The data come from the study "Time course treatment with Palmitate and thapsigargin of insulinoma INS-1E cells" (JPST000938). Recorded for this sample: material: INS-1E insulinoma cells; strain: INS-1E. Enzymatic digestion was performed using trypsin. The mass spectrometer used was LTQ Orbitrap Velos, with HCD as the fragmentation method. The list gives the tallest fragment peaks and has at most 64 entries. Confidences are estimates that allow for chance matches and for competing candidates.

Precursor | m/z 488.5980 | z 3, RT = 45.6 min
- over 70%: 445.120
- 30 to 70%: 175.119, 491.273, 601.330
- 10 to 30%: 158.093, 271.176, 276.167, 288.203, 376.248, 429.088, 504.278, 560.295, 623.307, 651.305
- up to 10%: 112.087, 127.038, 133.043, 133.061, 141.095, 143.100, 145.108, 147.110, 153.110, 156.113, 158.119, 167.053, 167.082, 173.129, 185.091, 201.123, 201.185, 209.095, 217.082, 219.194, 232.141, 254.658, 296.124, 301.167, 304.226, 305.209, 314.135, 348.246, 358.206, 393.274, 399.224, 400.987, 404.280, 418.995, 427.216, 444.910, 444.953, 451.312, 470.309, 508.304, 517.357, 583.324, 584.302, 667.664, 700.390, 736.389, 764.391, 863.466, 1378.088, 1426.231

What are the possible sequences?
[iTRAQ8plex]-ADC[Carbamidomethyl]LVPSEIR (99%)

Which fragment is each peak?
112.087 = imm R-17, 133.043 = imm C(cam), 158.093 = y1-17, 167.082 = internal PS-18, 175.119 = y1, 185.091 = internal PS, 217.082 = internal SE, 271.176 = y2-17, 288.203 = y2, 296.124 = internal PSE-18, 301.167 = y5^2, 305.209 = whole tag, 314.135 = internal PSE, 376.248 = b1, 427.216 = internal PSEI, 491.273 = b2, 504.278 = y4, 583.324 = y5-18, 584.302 = y5-17, 601.330 = y5, 623.307 = a3, 651.305 = b3, 700.390 = y6, 736.389 = a4, 764.391 = b4, 863.466 = b5

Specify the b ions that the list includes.
b1, b2, b3, b4 and b5.

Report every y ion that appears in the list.
y1, y2, y4, y5 and y6.

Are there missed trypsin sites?
No site was missed.

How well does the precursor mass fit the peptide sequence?
We calculate m/z 488.5992, so the error is -2.4 ppm.